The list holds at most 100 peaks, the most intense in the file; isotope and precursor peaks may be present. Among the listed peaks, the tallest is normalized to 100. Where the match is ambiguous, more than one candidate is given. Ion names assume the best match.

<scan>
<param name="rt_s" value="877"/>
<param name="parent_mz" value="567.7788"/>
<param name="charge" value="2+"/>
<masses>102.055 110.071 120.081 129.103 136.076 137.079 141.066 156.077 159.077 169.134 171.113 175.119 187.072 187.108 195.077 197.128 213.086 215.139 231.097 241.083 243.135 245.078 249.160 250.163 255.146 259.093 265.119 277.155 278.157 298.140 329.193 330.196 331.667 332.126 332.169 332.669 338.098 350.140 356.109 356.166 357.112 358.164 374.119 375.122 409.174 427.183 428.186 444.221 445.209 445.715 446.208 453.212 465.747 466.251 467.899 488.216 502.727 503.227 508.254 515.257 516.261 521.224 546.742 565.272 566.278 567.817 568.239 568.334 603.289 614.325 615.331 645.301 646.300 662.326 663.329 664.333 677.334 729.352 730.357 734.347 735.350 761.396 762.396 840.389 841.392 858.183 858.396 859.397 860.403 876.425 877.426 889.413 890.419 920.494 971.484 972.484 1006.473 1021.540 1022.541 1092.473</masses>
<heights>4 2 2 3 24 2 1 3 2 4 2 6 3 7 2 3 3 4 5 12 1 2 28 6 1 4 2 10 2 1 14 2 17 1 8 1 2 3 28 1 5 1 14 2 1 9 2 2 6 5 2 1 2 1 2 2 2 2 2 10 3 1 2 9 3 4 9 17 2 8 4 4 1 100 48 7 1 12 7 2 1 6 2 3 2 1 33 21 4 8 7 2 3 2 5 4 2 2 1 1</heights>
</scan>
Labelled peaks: 175.119 -> y(1) +R | 329.193 -> y(3) +GP | 444.221 -> y(4) +D | 515.257 -> y(5) +A | 614.325 -> y(6) +V | 729.352 -> y(7) +D | 858.396 -> y(8) +E | 971.484 -> y(9) +L | 277.155 -> b(2) +YL | 521.224 -> b(4) +ED | 255.146 -> y(2)-NH3 | 840.389 -> y(8)-H2O | 249.160 -> a(2) | 358.164 -> LED internal | 102.055 -> immonium E | 136.076 -> immonium Y | 137.079 -> immonium Y isotope | 250.163 -> a(2) isotope | 278.157 -> b(2) isotope | 330.196 -> y(3) isotope | 516.261 -> y(5) isotope | 615.331 -> y(6) isotope | 730.357 -> y(7) isotope | 841.392 -> y(8)-H2O isotope | 859.397 -> y(8) isotope | 860.403 -> y(8) 2nd isotope | 972.484 -> y(9) isotope
Top hit: YLEDVADGPR
How sure: very high, 99%
Elemental formula: C49H75N13O18
Calculated monoisotopic mass: 1133.5353 Da
Precursor error: +6.8 ppm
Backbone bonds with an ion: 8 of 9
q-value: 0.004
Cleavage: one end was not made by the enzyme
Stretches of unproven order: G8-P9

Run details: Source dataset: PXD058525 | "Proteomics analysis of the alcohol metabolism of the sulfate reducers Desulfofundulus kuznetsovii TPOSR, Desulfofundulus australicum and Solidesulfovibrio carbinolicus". Sample conditions: organism: Desulfofundulus kuznetsovii; strain: TPOSR; material: cells; genotype: wild type; treatment: electron donor: lactate (control); dose: 20 mM; time: mid-exponential phase; setting: 55 °C. Proteins were digested with trypsin. Recorded with HCD fragmentation (instrument: Orbitrap Exploris 480).